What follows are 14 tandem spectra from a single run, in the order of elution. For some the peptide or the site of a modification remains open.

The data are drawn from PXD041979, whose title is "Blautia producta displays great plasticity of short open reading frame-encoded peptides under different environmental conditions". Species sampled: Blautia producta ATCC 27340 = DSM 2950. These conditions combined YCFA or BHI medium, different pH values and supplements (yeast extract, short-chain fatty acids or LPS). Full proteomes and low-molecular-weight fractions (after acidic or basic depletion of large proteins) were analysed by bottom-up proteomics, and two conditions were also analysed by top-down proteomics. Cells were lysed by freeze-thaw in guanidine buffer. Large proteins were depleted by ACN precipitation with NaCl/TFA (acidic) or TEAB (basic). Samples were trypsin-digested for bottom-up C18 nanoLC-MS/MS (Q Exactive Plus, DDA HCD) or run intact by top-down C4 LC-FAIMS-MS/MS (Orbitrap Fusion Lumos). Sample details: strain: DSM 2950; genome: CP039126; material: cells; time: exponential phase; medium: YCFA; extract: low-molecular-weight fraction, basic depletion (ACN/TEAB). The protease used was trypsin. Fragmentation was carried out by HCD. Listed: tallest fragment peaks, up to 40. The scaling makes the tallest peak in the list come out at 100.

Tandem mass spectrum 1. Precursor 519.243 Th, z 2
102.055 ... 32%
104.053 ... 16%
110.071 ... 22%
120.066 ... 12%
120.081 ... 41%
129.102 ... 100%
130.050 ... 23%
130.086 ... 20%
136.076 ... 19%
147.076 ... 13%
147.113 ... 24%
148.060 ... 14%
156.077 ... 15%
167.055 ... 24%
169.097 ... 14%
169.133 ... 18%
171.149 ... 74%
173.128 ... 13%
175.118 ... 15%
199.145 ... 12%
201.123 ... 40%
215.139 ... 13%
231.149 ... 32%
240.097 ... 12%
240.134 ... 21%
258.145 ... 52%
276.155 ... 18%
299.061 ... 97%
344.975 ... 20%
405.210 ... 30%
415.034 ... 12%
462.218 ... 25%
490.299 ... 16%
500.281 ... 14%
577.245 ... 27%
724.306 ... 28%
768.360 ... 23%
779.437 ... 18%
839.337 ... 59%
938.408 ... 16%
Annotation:
ion	m/z
immonium E	102.055
immonium F	120.081
y1-H2O	129.102
y1-NH3	130.086
y1	147.113
a2	171.149
b2	199.145
y2-H2O	258.145
y2	276.155
y4	462.218
y5	577.245
y6	724.306
y7	839.337
y8	938.408
Peptide candidates: {"VVDFN(deam)GEEK": 0.99}
Bonds covered: 7 of 8
Source protein: 30S ribosomal protein S1 (rpsA, A0ABX6J2U0)
Precursor neutral mass: 1036.471 Da

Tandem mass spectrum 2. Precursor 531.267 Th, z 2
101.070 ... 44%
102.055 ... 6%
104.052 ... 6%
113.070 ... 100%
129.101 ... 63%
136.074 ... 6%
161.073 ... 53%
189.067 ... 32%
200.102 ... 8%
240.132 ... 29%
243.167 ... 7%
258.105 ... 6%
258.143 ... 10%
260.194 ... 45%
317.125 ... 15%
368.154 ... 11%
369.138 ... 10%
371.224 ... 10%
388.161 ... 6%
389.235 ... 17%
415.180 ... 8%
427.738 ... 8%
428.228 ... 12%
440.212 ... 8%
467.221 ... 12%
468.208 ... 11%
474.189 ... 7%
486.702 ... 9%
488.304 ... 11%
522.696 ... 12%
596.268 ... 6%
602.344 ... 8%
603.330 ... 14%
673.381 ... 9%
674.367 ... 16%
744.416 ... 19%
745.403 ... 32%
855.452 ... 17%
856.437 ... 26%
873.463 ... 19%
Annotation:
ion	m/z
immonium Q	101.070
immonium E	102.055
immonium M	104.052
a2	161.073
b2	189.067
internal-QA	200.102
internal-EK-H2O	240.132
y2-NH3	243.167
internal-AAN(deam)	258.105
internal-EK	258.143
y2	260.194
b3	317.125
y3-H2O	371.224
b4	388.161
y3	389.235
internal-AN(deam)VE	415.180
y8-H2O^2+	428.228
y4	488.304
y5	603.330
y6	674.367
y7	745.403
y8-H2O	855.452
y8-NH3	856.437
y8	873.463
Peptide candidates: {"GMQAAN(deam)VEKL": 0.98}
Bonds covered: 7 of 9
Source protein: Cold-shock protein (GXM18_07700, A0ABX6J5K1)
Precursor neutral mass: 1060.519 Da

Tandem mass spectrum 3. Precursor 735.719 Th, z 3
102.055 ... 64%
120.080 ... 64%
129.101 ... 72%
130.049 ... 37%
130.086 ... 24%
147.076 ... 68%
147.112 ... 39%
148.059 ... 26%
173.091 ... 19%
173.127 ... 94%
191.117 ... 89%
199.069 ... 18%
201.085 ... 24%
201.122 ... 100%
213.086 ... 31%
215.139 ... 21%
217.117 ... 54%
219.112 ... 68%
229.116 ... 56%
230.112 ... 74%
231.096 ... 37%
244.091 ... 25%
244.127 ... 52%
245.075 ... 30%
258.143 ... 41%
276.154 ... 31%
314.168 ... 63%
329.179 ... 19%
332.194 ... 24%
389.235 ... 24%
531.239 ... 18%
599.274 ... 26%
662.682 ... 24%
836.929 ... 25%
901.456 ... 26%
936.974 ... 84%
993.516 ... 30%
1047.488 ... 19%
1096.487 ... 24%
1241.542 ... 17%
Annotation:
ion	m/z
immonium E	102.055
immonium F	120.080
y1-H2O	129.101
y1-NH3	130.086
y1	147.112
a2	191.117
b2	219.112
y2-H2O	258.143
y2	276.154
internal-IAE	314.168
internal-AEK	329.179
b3	332.194
y3	389.235
y17^3+	662.682
y14^2+	836.929
y15^2+	901.456
y16^2+	936.974
y17^2+	993.516
b9	1047.488
Peptide candidates: {"AFIAEKEEENADKNIIIEK at M+1": 0.90}
Bonds covered: 8 of 18
Source protein: Rpn family recombination-promoting nuclease/putative transposase (GXM18_09065, A0ABX6J6D6)
Precursor neutral mass: 2204.135 Da (M+1 peak)

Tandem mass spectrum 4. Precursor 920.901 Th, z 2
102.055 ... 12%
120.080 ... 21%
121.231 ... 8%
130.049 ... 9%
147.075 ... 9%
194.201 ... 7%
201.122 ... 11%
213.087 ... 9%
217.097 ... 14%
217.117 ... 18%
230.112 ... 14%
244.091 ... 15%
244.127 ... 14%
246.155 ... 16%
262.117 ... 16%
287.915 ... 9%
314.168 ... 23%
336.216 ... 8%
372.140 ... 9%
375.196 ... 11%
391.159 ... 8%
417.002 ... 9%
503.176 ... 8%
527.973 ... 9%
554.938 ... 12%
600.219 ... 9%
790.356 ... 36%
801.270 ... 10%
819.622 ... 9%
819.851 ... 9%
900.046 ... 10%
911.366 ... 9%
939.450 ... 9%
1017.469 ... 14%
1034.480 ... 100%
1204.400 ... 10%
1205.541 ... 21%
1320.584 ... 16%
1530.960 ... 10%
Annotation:
ion	m/z
immonium E	102.055
immonium F	120.080
internal-TQ	230.112
internal-NE	244.091
y2	246.155
b2	262.117
y3	375.196
b3	391.159
b4-NH3	503.176
y7	790.356
y9-NH3	1017.469
y9	1034.480
y11	1205.541
y12	1320.584
Peptide candidates: {"FNEEN(deam)GNPFGTQEEAR at M+1": 0.75, "FNEENGNPFGTQEEAR at M+2": 0.10}
A deamidated peptide is hard to tell from a heavier isotope of the unmodified one.
Source protein: Transcriptional regulator (GXM18_19640, A0ABX6JGN4)
Precursor neutral mass: 1839.787 Da (M+1 peak)

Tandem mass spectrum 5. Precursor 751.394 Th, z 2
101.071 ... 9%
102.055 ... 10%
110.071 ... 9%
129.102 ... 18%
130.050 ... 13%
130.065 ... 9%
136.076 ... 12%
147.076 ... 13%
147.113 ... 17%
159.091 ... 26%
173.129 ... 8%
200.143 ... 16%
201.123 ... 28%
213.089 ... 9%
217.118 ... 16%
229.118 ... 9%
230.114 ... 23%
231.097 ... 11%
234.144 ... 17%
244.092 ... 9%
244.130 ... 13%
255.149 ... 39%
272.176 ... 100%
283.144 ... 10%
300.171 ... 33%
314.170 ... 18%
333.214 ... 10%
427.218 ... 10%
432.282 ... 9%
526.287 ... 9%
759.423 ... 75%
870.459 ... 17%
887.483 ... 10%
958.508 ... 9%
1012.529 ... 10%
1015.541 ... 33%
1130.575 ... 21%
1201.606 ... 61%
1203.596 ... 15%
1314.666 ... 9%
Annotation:
ion	m/z
immonium Q	101.071
immonium E	102.055
y1-H2O	129.102
y1	147.113
immonium W	159.091
internal-EV-CO	201.123
internal-TE-H2O	213.089
y2-NH3	217.118
internal-EV	229.118
internal-TE	231.097
y2	234.144
internal-AN(deam)G	244.092
a2	272.176
b2	300.171
y3	333.214
internal-PTEV	427.218
y4	432.282
internal-PTEVV	526.287
y7	759.423
y8-NH3	870.459
y8	887.483
y10	1015.541
y11	1130.575
y12	1201.606
Peptide candidates: {"WLAN(deam)GAQPTEVVSK at M+1": 0.90}
Bonds covered: 9 of 13
Source protein: Small ribosomal subunit protein bS16 (rpsP, A0ABX6J5R7)
Precursor neutral mass: 1500.773 Da (M+1 peak)

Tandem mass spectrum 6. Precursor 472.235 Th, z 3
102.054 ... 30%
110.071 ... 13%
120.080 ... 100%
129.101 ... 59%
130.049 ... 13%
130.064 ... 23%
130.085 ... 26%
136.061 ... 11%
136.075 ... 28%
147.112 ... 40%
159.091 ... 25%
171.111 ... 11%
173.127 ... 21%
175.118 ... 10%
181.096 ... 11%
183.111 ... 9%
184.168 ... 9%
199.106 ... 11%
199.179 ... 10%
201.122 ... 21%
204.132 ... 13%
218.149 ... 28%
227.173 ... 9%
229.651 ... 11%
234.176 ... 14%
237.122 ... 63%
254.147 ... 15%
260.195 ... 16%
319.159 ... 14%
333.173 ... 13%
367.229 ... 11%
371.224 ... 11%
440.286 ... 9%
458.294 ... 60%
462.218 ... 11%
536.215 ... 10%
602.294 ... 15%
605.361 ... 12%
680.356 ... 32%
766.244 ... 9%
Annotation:
ion	m/z
immonium E	102.054
immonium F	120.080
y1-H2O	129.101
y1-NH3	130.085
y1	147.112
immonium W	159.091
y4^2+	229.651
y2	260.195
y4-H2O	440.286
y4	458.294
b4	536.215
y5	605.361
Peptide candidates: {"KMM(ox)ESWFPTLK at M+1": 0.60, "KM(ox)MESWFPTLK at M+1": 0.35}
The site of the modification is ambiguous.
Source protein: Transcriptional regulator (GXM18_19640, A0ABX6JGN4)
Precursor neutral mass: 1413.683 Da (M+1 peak)

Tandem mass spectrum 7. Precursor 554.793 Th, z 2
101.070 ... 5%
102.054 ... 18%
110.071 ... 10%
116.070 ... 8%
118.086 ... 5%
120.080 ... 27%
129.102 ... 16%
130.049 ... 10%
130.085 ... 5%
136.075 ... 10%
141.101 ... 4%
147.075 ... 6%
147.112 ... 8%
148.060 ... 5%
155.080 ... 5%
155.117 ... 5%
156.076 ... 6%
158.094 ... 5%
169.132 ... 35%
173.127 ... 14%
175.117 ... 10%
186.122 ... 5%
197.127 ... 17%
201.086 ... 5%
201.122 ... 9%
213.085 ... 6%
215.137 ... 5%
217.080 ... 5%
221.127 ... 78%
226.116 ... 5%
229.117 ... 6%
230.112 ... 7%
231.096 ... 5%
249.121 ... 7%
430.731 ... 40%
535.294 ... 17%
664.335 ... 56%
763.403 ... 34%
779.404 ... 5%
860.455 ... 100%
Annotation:
ion	m/z
immonium E	102.054
immonium F	120.080
internal-PV-CO	169.132
y1	175.117
internal-PV	197.127
internal-VE-CO	201.122
a2	221.127
internal-VE	229.117
b2	249.121
y7^2+	430.731
y4	535.294
y5	664.335
y6	763.403
y7	860.455
Peptide candidates: {"TFPVENVFR": 0.99}
Bonds covered: 5 of 8
Source protein: Aspartyl/glutamyl-tRNA(Asn/Gln) amidotransferase subunit C (gatC, A0ABX6J8X1)
Precursor neutral mass: 1107.571 Da

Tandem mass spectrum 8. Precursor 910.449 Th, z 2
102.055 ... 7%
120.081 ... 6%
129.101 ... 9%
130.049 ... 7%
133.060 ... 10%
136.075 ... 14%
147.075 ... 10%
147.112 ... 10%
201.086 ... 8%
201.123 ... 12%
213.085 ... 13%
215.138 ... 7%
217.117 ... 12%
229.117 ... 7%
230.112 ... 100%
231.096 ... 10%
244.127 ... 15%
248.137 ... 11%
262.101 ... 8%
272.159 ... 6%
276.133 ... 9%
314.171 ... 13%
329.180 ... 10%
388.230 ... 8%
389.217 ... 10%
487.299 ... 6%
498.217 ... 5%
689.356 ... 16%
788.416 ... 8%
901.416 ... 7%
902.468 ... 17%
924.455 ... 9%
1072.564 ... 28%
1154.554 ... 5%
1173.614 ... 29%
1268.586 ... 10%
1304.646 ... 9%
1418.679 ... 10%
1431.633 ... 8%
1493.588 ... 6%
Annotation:
ion	m/z
immonium E	102.055
b3	272.159
internal-AIE	314.171
y3	388.230
y4	487.299
b5-NH3	498.217
y6	689.356
y7	788.416
y8	902.468
y10	1072.564
y11	1173.614
y12	1304.646
y13	1418.679
Peptide candidates: {"SAIENMTGLNVSDVNVR at M+1": 0.55, "SAIEN(deam)MTGLNVSDVNVR": 0.30}
A deamidated peptide is hard to tell from a heavier isotope of the unmodified one.
Source protein: Asp23/Gls24 family envelope stress response protein (GXM18_27990, A0ABX6JJP1)
Precursor neutral mass: 1818.883 Da (M+1 peak)

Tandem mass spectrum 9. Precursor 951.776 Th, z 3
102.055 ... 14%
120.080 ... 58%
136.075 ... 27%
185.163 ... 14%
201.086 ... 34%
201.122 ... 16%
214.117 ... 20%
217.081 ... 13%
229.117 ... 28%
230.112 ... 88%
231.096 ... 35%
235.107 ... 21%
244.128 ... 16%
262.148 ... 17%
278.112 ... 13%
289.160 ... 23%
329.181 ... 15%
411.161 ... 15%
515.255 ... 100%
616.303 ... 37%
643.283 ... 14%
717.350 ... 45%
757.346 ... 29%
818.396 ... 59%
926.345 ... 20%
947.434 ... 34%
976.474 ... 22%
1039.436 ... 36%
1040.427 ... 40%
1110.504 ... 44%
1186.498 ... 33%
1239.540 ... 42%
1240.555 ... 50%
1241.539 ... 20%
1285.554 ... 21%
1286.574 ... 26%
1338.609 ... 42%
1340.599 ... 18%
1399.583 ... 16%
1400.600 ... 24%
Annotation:
ion	m/z
immonium E	102.055
immonium F	120.080
immonium Y	136.075
internal-ID-CO	201.122
internal-VN	214.117
internal-ID	229.117
internal-ET	231.096
y2	289.160
b4	411.161
y4	515.255
y5	616.303
b12^2+	643.283
y6	717.350
y7	818.396
b9	926.345
y8	947.434
b10	1039.436
y9	1110.504
b11	1186.498
y10	1239.540
b12	1285.554
y11	1338.609
Peptide candidates: {"GSHEIDGDDLFVNIVEYETTTPENR at M+3": 0.85, "GSHEIDGDDLFVN(deam)IVEYETTTPENR at M+2": 0.15}
A deamidated peptide is hard to tell from a heavier isotope of the unmodified one.
Bonds covered: 14 of 24
Source protein: DUF386 domain-containing protein (GXM18_15280, A0ABX6J9E3)
Precursor neutral mass: 2852.306 Da (M+3 peak)

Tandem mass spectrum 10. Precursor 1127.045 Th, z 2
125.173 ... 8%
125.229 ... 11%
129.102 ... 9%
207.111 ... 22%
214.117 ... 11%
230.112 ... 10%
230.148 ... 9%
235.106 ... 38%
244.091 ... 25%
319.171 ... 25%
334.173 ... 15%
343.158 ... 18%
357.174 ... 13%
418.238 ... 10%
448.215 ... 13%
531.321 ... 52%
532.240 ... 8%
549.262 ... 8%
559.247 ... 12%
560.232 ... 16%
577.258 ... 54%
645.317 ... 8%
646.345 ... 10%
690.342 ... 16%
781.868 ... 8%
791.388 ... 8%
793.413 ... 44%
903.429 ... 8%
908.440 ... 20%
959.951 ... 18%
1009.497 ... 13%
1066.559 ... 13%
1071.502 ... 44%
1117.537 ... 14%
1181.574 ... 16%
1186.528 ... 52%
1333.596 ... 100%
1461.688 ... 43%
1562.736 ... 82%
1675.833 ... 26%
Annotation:
ion	m/z
a2	207.111
internal-VN	214.117
internal-TK	230.148
b2	235.106
internal-NE	244.091
y3	319.171
b3	334.173
internal-VNE	343.158
internal-NEI	357.174
y4	418.238
b4	448.215
y5	531.321
a5	549.262
b5-H2O	559.247
b5-NH3	560.232
b5	577.258
y6	646.345
b6	690.342
y13^2+	781.868
b7	791.388
y7	793.413
y8	908.440
y16^2+	959.951
y17^2+	1009.497
y9	1071.502
p-H2O^2+	1117.537
b10	1181.574
y10	1186.528
y11	1333.596
y12	1461.688
y13	1562.736
y14	1675.833
Peptide candidates: {"SFVNEITKFDYDFDLVSGR at M+1": 0.99}
Bonds covered: 15 of 18
Source protein: HPr family phosphocarrier protein (GXM18_20570, A0ABX6JC16)
Precursor neutral mass: 2252.075 Da (M+1 peak)

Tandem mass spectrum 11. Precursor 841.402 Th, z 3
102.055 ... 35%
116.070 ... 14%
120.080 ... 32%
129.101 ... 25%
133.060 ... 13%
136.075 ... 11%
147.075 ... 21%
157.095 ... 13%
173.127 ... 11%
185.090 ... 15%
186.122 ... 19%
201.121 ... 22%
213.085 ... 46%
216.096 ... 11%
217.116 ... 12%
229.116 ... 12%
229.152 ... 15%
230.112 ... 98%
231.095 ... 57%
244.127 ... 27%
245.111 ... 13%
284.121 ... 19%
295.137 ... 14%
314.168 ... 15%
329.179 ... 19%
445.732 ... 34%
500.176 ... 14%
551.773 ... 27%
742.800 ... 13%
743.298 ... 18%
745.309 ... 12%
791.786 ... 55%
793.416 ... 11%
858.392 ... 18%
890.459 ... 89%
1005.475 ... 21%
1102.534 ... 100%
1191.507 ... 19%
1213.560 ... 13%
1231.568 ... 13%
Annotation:
ion	m/z
a1	102.055
immonium F	120.080
y1-H2O	129.101
internal-GV	157.095
internal-TV-CO	173.127
internal-PS	185.090
internal-TV	201.121
internal-PD	213.085
internal-EV	229.116
a3	230.112
internal-ET	231.095
y8^2+	445.732
b5-H2O	500.176
y10^2+	551.773
b7	745.309
y7	793.416
b8	858.392
y8	890.459
b9	1005.475
y10	1102.534
b11	1191.507
y11-H2O	1213.560
y11	1231.568
Peptide candidates: {"EAGMEVQLFEGVEPDPSVETVMK at M+1": 0.90}
Bonds covered: 8 of 22
Source protein: Iron-containing alcohol dehydrogenase (GXM18_03900, A0ABX6J7A6)
Precursor neutral mass: 2521.184 Da (M+1 peak)

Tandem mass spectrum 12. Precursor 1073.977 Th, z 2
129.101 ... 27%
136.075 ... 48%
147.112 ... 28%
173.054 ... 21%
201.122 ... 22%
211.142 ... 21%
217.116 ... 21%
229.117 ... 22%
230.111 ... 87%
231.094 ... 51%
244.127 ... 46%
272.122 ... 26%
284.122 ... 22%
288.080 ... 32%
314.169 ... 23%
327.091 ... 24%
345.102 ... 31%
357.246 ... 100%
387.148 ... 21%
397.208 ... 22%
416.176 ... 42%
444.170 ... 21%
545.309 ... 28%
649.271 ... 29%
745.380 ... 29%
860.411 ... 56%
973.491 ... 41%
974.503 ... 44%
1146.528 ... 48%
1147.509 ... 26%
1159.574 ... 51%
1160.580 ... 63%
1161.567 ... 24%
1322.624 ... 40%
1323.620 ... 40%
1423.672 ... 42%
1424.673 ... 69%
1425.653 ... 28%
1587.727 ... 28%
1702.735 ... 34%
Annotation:
ion	m/z
y1-H2O	129.101
immonium Y	136.075
y1	147.112
b2	173.054
internal-LD-CO	201.122
internal-PL	211.142
internal-LD	229.117
internal-DGV	272.122
b3	288.080
b4-H2O	327.091
b4	345.102
y3	357.246
internal-DDGV	387.148
a5	416.176
b5	444.170
y5	545.309
y7	745.380
y8	860.411
y9	973.491
y9 13C	974.503
y10	1159.574
y10 13C	1160.580
y11	1322.624
y11 13C	1323.620
y12	1423.672
y12 13C	1424.673
Peptide candidates: {"GDDGVDYTYWLDAEGMPLK at M+2": 0.99}
Bonds covered: 13 of 18
Source protein: L,D-transpeptidase family protein (GXM18_26150, A0ABX6JH24)
Precursor neutral mass: 2145.939 Da (M+2 peak)

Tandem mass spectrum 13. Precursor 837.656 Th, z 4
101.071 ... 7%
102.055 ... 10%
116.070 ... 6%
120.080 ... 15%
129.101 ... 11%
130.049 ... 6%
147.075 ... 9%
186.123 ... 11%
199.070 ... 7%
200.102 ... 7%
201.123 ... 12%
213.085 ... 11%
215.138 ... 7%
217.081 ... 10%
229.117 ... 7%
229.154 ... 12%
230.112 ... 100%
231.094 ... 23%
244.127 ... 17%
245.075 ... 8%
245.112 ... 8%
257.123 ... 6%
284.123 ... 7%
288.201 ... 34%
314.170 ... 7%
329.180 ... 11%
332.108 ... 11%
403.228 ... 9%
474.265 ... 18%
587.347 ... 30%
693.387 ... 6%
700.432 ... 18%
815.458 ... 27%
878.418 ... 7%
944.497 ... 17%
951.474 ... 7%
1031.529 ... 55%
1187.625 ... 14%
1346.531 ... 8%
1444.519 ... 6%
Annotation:
ion	m/z
immonium Q	101.071
immonium E	102.055
immonium F	120.080
internal-GVS	244.127
internal-QAG	257.123
y2	288.201
internal-SED	332.108
y3	403.228
y4	474.265
y5	587.347
y6	700.432
y7	815.458
y8	944.497
y9	1031.529
y11	1187.625
Peptide candidates: {"FTEQAGEM(ox)TWAAEHVVGVAQGVSEDIIADLR at M+2": 0.80}
Precursor neutral mass: 3346.595 Da (M+2 peak)

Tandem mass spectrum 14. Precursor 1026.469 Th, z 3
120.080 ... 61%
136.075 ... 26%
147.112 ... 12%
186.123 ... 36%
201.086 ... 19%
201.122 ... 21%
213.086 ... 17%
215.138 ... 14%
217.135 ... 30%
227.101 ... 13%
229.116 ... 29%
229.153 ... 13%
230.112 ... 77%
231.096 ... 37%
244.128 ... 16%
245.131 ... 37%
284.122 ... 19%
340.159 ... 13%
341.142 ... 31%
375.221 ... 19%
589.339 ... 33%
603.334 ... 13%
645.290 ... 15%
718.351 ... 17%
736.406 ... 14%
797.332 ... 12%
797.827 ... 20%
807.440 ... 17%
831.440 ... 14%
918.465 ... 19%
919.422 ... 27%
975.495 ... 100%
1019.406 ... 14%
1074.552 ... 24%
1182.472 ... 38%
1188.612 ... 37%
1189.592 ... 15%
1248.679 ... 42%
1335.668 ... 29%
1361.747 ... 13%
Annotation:
ion	m/z
immonium F	120.080
immonium Y	136.075
y1	147.112
internal-SI	201.122
a2	217.135
internal-PE	227.101
internal-ID	229.116
internal-VGS	244.128
b2	245.131
internal-PEN	341.142
y3	375.221
y5	603.334
b6	645.290
y6	718.351
y7	831.440
y8	918.465
y9	975.495
b9	1019.406
y10	1074.552
b10	1182.472
y11	1188.612
y12	1335.668
Peptide candidates: {"MIVDGEMDQYPENAFFNVGSIDEVVEK at M+2": 0.75, "MIVDGEMDQYPEN(deam)AFFNVGSIDEVVEK at M+1": 0.20}
A deamidated peptide is hard to tell from a heavier isotope of the unmodified one.
Source protein: ATP synthase subunit beta (atpD, A0ABX6J4I0)
Precursor neutral mass: 3076.385 Da (M+2 peak)